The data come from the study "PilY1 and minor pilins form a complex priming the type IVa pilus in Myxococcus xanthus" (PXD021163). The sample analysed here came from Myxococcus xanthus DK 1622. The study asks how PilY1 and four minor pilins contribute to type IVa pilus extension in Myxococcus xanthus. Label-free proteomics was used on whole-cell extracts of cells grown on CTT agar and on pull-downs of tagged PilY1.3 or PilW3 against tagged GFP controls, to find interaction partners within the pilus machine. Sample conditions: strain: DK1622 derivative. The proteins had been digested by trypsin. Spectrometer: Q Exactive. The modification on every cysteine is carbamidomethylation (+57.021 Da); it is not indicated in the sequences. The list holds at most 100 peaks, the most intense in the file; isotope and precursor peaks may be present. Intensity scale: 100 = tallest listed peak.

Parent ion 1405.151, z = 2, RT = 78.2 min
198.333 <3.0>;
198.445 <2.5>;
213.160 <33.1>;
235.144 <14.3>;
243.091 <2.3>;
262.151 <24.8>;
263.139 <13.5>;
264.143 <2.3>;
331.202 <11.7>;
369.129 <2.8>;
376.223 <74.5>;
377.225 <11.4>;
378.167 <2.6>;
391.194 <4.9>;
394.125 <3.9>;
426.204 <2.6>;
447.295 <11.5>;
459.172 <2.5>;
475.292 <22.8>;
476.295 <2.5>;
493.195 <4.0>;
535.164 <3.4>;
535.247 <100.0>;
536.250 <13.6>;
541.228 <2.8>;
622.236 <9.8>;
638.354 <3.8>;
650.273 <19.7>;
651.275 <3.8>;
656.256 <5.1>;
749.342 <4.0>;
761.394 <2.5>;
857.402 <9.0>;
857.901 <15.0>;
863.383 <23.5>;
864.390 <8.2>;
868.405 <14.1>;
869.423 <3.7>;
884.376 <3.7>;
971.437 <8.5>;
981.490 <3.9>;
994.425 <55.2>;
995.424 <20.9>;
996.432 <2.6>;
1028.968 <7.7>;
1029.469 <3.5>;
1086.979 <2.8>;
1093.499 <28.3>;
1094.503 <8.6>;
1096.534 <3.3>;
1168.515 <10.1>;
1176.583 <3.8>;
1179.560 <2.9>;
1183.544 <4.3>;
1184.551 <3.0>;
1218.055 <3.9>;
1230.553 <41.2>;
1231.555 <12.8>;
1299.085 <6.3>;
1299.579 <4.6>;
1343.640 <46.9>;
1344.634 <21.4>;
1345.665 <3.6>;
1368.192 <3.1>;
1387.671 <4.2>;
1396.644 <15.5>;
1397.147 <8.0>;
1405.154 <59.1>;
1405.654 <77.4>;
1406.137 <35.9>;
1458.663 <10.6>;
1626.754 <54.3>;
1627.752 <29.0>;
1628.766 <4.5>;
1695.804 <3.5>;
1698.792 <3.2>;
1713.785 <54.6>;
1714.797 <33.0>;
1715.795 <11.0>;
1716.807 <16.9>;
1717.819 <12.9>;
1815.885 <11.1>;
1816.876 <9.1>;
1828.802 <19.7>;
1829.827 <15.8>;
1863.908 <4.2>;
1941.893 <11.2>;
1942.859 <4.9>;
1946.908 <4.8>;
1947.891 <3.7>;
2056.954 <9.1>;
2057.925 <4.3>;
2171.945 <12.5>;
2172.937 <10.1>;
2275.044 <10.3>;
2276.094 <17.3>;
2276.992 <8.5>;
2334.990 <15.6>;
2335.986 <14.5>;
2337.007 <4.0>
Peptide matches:
1) IVYVYDDLDSPADLHVMNVDGSESR [50%]
2) LVYVYDDLDSPADLHVMNVDGSESR [50%]
Annotated peaks (best match):
ion	m/z
b2	213.160
int(VY-CO)	235.144
y2	262.151
int(VY)	263.139
int(VY) 13C	264.143
b3	376.223
b3 13C	377.225
int(VYD)	378.167
y3	391.194
int(YDD)	394.125
int(YVY)	426.204
a4	447.295
int(DDLD)	459.172
b4	475.292
b4 13C	476.295
int(VYDD)	493.195
y5	535.247
y5 13C	536.250
int(YVYD)	541.228
b5	638.354
y6	650.273
y6 13C	651.275
y7	749.342
y16++	857.402
y16++ 13C	857.901
y8	863.383
y8 13C	864.390
b7	868.405
b8	981.490
y9	994.425
y9 13C	995.424
y9 13C2	996.432
y19++	1028.968
y19++ 13C	1029.469
y10	1093.499
y10 13C	1094.503
b9	1096.534
b10	1183.544
b10 13C	1184.551
y11	1230.553
y11 13C	1231.555
y23++	1299.085
y23++ 13C	1299.579
y12	1343.640
y12 13C	1344.634
p-NH3++	1396.644
p-NH3++ 13C	1397.147
p++	1405.154
p++ 13C	1405.654
y13	1458.663
y15	1626.754
y15 13C	1627.752
y15 13C2	1628.766
b15-H2O	1698.792
y16	1713.785
y16 13C	1714.797
y16 13C2	1715.795
b15	1716.807
b15 13C	1717.819
b16	1815.885
b16 13C	1816.876
y17	1828.802
y18	1941.893
b17	1946.908
y20	2171.945
y20 13C	2172.937
b20	2275.044
y21	2334.990
y21 13C	2335.986
y21 13C2	2337.007